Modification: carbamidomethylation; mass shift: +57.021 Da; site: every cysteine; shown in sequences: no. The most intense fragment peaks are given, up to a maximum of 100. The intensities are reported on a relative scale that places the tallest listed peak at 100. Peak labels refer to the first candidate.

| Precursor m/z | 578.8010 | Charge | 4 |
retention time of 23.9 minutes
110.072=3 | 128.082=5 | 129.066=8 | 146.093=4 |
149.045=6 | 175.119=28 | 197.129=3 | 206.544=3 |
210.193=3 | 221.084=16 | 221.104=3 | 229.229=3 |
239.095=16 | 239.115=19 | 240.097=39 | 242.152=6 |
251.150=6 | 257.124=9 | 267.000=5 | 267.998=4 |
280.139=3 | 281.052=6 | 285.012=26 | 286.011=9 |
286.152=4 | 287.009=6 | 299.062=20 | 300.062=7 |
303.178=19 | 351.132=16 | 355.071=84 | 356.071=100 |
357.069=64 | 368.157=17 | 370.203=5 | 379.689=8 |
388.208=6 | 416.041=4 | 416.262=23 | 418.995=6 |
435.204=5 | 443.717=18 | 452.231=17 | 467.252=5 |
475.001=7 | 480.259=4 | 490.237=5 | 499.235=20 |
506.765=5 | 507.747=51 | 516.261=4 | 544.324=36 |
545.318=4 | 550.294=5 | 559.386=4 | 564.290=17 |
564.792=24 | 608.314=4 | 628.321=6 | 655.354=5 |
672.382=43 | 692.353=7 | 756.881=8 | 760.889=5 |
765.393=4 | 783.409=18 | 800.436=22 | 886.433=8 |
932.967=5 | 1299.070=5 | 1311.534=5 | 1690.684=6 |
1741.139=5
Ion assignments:
175.119  y_1 +R
303.178  y_2 +Q
416.262  y_3 +L
544.324  y_4 +Q
672.382  y_5 +Q
800.436  y_6 +Q
251.150  b_2 +LH
388.208  b_3 +H
516.261  b_4 +Q
379.689  b_6(2+) +NQ
886.433  b_7 +Q
443.717  b_7(2+)
507.747  b_8(2+) +Q
564.290  b_9(2+) +I
628.321  b_10(2+) +Q
692.353  b_11(2+) +Q
286.152  y_2-17
655.354  y_5-17
783.409  y_6-17
370.203  b_3-18
499.235  b_4-17
435.204  b_7-17(2+)
110.072  imm(H)
564.792  b_9(2+) isotope
Top candidate: LHHQNQQQIQQQQQQLQR isolated at M+1
ID confidence: fairly high, 90%
Other contenders: none in contention
Elemental formula: C95H155N37O31 | Monoisotopic mass: 2310.1690 Da | Share of listed intensity explained: 38% | Cleavages seen: 15 of 17 | Residues whose order the peaks leave open: L1-H2, N5-Q6

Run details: This one is from Homo sapiens. Digestion enzyme: trypsin. MS2 fragmentation method: HCD.